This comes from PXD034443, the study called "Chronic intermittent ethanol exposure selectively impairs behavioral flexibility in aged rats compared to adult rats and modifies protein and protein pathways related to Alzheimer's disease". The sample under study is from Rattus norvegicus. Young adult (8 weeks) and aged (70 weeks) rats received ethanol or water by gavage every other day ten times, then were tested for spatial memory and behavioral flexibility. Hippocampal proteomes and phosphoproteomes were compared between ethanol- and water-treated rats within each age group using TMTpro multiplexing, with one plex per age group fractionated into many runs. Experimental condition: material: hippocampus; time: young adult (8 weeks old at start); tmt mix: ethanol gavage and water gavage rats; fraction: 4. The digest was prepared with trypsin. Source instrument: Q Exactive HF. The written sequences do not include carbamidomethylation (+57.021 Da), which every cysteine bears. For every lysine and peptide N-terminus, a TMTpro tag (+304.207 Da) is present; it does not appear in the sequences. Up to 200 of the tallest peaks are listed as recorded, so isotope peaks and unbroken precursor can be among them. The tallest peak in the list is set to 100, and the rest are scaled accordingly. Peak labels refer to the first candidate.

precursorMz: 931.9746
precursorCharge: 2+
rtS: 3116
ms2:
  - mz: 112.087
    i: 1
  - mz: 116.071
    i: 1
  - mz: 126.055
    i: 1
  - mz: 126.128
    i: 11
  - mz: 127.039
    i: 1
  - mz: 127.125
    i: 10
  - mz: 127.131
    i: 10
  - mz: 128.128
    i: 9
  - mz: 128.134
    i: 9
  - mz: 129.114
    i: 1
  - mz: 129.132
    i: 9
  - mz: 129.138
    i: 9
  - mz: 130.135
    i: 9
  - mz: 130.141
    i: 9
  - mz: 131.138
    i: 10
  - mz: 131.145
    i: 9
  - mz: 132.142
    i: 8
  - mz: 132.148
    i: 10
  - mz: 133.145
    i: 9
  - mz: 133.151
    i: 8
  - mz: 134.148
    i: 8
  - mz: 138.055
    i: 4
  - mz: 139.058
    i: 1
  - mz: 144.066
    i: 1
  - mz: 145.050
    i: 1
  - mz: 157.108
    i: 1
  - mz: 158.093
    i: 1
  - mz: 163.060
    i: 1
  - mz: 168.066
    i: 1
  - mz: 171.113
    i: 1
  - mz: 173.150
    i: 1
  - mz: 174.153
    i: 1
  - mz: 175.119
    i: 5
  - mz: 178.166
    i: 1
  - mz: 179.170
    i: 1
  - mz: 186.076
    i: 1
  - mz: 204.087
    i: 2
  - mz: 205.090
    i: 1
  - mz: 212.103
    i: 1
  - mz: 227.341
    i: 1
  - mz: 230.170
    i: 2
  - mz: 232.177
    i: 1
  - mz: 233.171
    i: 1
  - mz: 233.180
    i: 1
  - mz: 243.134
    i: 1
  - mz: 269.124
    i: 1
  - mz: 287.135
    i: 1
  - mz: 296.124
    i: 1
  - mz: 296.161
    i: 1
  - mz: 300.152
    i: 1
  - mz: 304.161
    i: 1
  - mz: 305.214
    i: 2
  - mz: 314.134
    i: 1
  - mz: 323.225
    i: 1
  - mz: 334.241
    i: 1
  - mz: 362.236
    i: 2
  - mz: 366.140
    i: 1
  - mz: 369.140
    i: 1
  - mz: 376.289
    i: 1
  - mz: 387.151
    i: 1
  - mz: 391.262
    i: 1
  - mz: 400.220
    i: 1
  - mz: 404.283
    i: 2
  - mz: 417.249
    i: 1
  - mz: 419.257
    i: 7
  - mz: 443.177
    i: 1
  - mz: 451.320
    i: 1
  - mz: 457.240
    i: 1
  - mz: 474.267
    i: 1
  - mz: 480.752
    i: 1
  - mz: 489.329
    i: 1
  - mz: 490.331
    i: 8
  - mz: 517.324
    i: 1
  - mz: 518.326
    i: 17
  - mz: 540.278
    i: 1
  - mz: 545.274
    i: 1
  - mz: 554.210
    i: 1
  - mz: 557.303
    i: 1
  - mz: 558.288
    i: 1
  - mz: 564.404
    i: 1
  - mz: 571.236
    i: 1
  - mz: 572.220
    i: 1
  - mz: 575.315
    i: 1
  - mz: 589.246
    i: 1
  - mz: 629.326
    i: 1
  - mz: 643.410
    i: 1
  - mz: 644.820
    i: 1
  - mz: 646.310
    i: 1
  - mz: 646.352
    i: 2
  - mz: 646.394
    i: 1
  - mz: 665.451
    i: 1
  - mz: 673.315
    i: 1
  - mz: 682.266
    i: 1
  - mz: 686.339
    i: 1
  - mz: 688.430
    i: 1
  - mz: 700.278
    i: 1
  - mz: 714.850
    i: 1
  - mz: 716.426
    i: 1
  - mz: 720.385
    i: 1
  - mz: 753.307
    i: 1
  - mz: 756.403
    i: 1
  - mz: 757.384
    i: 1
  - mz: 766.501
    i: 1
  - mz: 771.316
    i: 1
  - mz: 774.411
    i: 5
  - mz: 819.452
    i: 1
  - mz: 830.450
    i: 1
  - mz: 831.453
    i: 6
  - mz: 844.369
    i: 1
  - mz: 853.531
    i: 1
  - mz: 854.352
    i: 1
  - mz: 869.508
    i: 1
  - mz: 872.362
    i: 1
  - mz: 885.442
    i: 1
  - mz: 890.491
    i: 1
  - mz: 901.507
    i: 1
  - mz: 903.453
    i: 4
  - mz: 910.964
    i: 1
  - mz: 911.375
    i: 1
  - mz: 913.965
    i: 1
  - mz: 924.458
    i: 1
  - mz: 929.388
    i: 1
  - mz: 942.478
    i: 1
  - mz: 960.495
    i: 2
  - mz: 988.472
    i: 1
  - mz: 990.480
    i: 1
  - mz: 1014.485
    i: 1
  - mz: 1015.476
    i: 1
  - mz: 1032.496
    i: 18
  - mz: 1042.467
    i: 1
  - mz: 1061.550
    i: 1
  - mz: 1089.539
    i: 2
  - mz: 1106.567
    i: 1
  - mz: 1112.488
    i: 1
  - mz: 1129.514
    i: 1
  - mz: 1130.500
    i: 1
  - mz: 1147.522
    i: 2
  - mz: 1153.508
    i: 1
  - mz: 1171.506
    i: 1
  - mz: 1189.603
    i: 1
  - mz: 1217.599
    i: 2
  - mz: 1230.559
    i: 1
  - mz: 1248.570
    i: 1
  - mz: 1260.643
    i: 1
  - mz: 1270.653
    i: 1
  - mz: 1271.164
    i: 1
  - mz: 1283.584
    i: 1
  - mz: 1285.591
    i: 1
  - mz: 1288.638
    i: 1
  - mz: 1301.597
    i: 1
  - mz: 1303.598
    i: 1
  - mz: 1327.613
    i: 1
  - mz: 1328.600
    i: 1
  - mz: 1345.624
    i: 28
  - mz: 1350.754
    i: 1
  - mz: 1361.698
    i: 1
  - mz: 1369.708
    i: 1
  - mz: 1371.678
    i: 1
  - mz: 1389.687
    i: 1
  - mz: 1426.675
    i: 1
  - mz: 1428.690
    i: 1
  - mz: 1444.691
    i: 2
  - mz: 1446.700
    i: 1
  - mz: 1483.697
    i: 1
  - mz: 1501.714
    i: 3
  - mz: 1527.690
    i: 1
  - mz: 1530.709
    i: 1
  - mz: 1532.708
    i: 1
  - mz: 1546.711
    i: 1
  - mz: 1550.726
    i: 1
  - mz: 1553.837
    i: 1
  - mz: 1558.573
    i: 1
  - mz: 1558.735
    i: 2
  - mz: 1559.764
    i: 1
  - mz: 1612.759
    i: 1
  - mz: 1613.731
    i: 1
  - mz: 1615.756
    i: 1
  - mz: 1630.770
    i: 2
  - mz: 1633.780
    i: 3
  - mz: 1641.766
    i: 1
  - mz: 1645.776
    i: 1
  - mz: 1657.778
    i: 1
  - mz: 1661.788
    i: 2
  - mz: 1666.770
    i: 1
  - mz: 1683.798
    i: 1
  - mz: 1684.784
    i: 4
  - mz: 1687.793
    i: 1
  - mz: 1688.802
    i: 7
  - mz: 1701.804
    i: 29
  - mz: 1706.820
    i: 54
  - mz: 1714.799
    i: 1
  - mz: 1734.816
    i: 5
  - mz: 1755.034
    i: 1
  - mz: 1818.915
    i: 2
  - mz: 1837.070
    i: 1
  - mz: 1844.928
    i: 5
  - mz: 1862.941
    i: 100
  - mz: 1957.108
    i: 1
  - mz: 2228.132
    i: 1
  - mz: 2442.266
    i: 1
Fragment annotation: 1862.94 = prec; 1345.62 = y12; 1032.50 = y9; 518.33 = b3; 126.13 = tag reporter; 127.13 = tag reporter; 132.15 = tag reporter; 127.13 = tag reporter; 131.14 = tag reporter; 129.13 = tag reporter; 131.15 = tag reporter; 133.15 = tag reporter; 129.14 = tag reporter; 128.13 = tag reporter; 128.13 = tag reporter; 130.14 = tag reporter; 130.14 = tag reporter; 134.15 = tag reporter; 490.33 = a3; 133.15 = tag reporter; 132.14 = tag reporter; 419.26 = b2; 831.45 = b6; 175.12 = y1; 774.41 = y7; 903.45 = y8; 1501.71 = y14; 1089.54 = b8; 1147.52 = y10; 960.50 = b7; 362.24 = b1; 1217.60 = b9; 646.35 = y6; 1444.69 = y13; 305.21 = intact tag; 1248.57 = y11; 575.32 = y5; 700.28 = internal PTDEEQ; 474.27 = y4; 1328.60 = y12-NH3; 1014.49 = y9-H2O; 1327.61 = y12-H2O; 1288.64 = b10; 716.43 = b5; 757.38 = y7-NH3; 287.14 = y2-NH3; 558.29 = y5-NH3; 572.22 = internal PTDEE; 443.18 = internal PTDE; 417.25 = y3; 1389.69 = b11; 1130.50 = y10-NH3; 314.13 = internal PTD; 457.24 = y4-NH3; 112.09 = Imm-R-NH3; 1446.70 = b12; 304.16 = y2; 1061.55 = a8; 673.32 = y12++; 629.33 = y6-NH3; 158.09 = y1-NH3; 885.44 = y8-H2O; 1129.51 = y10-H2O; 400.22 = y3-NH3; 391.26 = a2; 1230.56 = y11-H2O; 1015.48 = y9-NH3; 1189.60 = a9; 334.24 = a1; 756.40 = y7-H2O; 1428.69 = b12-H2O; 1371.68 = b11-H2O; 157.11 = y1-H2O; 1260.64 = a10; 688.43 = a5; 369.14 = internal EEQ-H2O; 387.15 = internal EEQ; 129.11 = Imm-R; 942.48 = b7-H2O; 557.30 = y5-H2O; 296.12 = internal PTD-H2O; 1426.68 = y13-H2O; 1483.70 = y14-H2O
Best candidate: GGVPTDEEQATGLER
ID confidence: secure
Alternatives: none found
PTMs: only the fixed ones
Calculated monoisotopic mass: 1861.9342 Da
Precursor error: +0.2 ppm
Share of listed intensity explained: 70%
Bond coverage: 14 of 14
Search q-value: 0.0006
From protein: Cytochrome c oxidase subunit 5B, mitochondrial (Cox5b, P12075)
Species: Rattus norvegicus
Termini: one end was not made by the enzyme